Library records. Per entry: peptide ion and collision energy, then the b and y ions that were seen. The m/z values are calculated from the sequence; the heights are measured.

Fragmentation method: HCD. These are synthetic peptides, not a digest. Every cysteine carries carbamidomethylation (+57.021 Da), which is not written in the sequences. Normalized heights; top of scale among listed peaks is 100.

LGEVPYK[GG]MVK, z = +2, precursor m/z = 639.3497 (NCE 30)
m=147.113;h=3 <y1> / m=171.113;h=15 <b2> / m=246.181;h=1 <y2> / m=300.155;h=50 <b3> / m=377.222;h=2 <y3> /
m=399.224;h=8 <b4> / m=440.241;h=19 <y6 2+> / m=489.776;h=4 <y7 2+> / m=582.808;h=2 <y9 2+> / m=619.360;h=4 <y4> /
m=782.423;h=5 <y5> / m=879.476;h=100 <y6> / m=978.544;h=11 <y7> / m=1107.587;h=3 <y8> / m=1164.608;h=7 <y9>

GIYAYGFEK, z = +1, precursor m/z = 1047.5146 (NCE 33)
m=147.113;h=24 <y1> / m=171.113;h=9 <b2> / m=276.155;h=26 <y2> / m=334.176;h=95 <b3> / m=405.213;h=46 <b4> /
m=423.224;h=39 <y3> / m=480.245;h=100 <y4> / m=625.298;h=14 <b6> / m=643.309;h=76 <y5> / m=714.346;h=36 <y6> /
m=772.366;h=4 <b7> / m=877.409;h=22 <y7>

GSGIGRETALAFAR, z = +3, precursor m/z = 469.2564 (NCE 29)
m=145.061;h=11 <b2> / m=175.119;h=6 <y1> / m=197.116;h=1 <y3 2+> / m=232.634;h=3 <y4 2+> / m=246.156;h=6 <y2> /
m=289.176;h=4 <y5 2+> / m=315.166;h=2 <b4> / m=393.224;h=30 <y3> / m=415.212;h=2 <b9 2+> / m=464.262;h=54 <y4> /
m=517.791;h=2 <y9 2+> / m=546.301;h=79 <y10 2+> / m=577.346;h=22 <y5> / m=602.844;h=17 <y11 2+> / m=631.354;h=100 <y12 2+> /
m=648.383;h=6 <y6> / m=657.331;h=1 <b7> / m=749.430;h=1 <y7> / m=758.379;h=3 <b8> / m=829.416;h=14 <b9> /
m=942.500;h=2 <b10>

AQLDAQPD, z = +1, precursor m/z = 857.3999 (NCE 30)
m=134.045;h=7 <y1> / m=200.103;h=100 <b2> / m=231.098;h=39 <y2> / m=313.187;h=34 <b3> / m=428.214;h=74 <b4> /
m=499.251;h=59 <b5> / m=627.310;h=29 <b6>

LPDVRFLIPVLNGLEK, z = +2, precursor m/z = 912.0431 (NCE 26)
m=749.461;h=100 <y13 2+> / m=806.975;h=20 <y14 2+> / m=869.509;h=30 <y8> / m=954.577;h=40 <b8>

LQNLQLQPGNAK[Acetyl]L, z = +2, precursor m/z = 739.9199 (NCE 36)
m=242.150;h=88 <b2> / m=302.207;h=43 <y2> / m=356.193;h=91 <b3> / m=373.245;h=7 <y3> / m=469.277;h=35 <b4> /
m=544.309;h=1 <y5> / m=597.336;h=21 <b5> / m=641.362;h=100 <y6> / m=710.420;h=14 <b6> / m=838.478;h=8 <b7>

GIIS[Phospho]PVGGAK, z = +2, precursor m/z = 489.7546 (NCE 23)
m=147.113;h=6 <y1> / m=171.113;h=19 <b2> / m=284.197;h=10 <b3> / m=332.193;h=11 <y4> / m=404.702;h=100 <y8 2+> /
m=431.261;h=1 <y5> / m=451.195;h=1 <b4> / m=461.244;h=4 <y9 2+> / m=528.314;h=24 <y6> / m=647.316;h=1 <b6> /
m=695.312;h=43 <y7> / m=808.396;h=40 <y8>

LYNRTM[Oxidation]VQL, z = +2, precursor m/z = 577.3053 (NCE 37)
m=132.102;h=31 <y1> / m=260.160;h=15 <y2> / m=277.155;h=22 <b2> / m=324.677;h=8 <b5 2+> / m=391.198;h=3 <b3> /
m=398.195;h=17 <b6 2+> / m=447.729;h=3 <b7 2+> / m=547.299;h=30 <b4> / m=648.346;h=32 <b5> / m=795.382;h=100 <b6> /
m=877.456;h=30 <y7> / m=894.450;h=39 <b7> / m=1022.509;h=10 <b8> / m=1040.519;h=13 <y8>

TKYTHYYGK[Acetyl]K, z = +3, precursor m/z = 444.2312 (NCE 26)
m=147.113;h=8 <y1> / m=230.150;h=10 <b2> / m=316.164;h=8 <b5 2+> / m=317.218;h=5 <y2> / m=350.687;h=5 <y5 2+> /
m=374.240;h=20 <y3> / m=393.213;h=2 <b3> / m=397.695;h=4 <b6 2+> / m=419.216;h=40 <y6 2+> / m=469.740;h=17 <y7 2+> /
m=537.303;h=35 <y4> / m=551.272;h=100 <y8 2+> / m=592.790;h=3 <b9 2+> / m=615.319;h=22 <y9 2+> / m=631.320;h=11 <b5> /
m=700.366;h=27 <y5> / m=837.425;h=7 <y6> / m=938.473;h=2 <y7>